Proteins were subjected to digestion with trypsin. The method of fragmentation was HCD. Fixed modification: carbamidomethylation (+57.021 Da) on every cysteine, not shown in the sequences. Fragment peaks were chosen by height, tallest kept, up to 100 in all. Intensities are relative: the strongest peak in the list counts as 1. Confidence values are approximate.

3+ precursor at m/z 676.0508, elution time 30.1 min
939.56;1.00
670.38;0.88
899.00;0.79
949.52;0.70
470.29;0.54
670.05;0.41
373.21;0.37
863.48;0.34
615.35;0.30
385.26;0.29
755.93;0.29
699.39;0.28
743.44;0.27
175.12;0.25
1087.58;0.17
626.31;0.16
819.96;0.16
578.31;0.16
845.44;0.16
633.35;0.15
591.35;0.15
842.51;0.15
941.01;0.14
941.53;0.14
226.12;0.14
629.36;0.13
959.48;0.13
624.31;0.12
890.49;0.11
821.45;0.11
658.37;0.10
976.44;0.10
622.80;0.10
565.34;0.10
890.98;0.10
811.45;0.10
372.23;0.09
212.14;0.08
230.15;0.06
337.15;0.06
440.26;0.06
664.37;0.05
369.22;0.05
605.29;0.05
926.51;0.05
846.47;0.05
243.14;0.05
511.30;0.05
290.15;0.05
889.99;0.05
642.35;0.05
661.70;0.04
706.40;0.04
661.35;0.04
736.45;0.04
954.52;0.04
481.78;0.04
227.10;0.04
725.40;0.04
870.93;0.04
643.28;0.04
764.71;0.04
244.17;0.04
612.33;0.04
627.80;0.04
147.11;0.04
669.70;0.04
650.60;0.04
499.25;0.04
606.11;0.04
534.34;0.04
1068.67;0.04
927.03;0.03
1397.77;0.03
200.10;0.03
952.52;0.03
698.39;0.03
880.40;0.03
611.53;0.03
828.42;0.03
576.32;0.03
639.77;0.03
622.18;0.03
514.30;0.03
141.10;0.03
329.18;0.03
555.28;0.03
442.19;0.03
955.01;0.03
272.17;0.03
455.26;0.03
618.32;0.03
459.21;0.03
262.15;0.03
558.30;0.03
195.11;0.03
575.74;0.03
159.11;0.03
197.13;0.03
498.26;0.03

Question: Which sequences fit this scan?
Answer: KTASQLSENKPVKTEPLR
ID confidence: 99%

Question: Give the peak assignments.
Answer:
m/z 939.56: y8
m/z 670.38: p-NH3 3+
m/z 899.00: y16 2+
m/z 949.52: y17 2+
m/z 470.29: y8 2+
m/z 670.05: p-H2O 3+
m/z 863.48: y15 2+
m/z 615.35: y5
m/z 385.26: y3
m/z 755.93: y13 2+
m/z 699.39: y12 2+
m/z 743.44: y6
m/z 175.12: y1
m/z 1087.58: b10
m/z 819.96: y14 2+
m/z 845.44: b8
m/z 633.35: b12-H2O 2+
m/z 591.35: y10 2+
m/z 842.51: y7
m/z 941.01: y17-NH3 2+
m/z 629.36: b6
m/z 959.48: b9
m/z 890.49: y16-NH3 2+
m/z 821.45: b15 2+
m/z 811.45: y14-NH3 2+
m/z 372.23: y6 2+
m/z 212.14: b2-H2O
m/z 230.15: b2
m/z 926.51: b17 2+
m/z 243.14: internal-NK
m/z 889.99: y16-H2O 2+
m/z 642.35: b12 2+
m/z 706.40: b13 2+
m/z 227.10: internal-EP
m/z 612.33: b6-NH3
m/z 499.25: b5-NH3
m/z 534.34: y9 2+
m/z 1397.77: y12
m/z 698.39: b7-H2O
m/z 828.42: b8-NH3
m/z 514.30: y4
m/z 329.18: internal-SQL
m/z 197.13: internal-PV
m/z 498.26: b5-H2O

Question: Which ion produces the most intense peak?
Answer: That's y8 at m/z 939.56, in other words the last 8 residues (PVKTEPLR), charge 1+.

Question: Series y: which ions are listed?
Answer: y1, y3, y4, y5, y6, y7, y8, y9, y10, y12, y13, y14, y15, y16 and y17.

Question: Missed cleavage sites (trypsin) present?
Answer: Total missed: 2 (after K1 and K13).

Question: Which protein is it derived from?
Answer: NK-tumor recognition protein (NKTR, P30414), residues 569 to 586.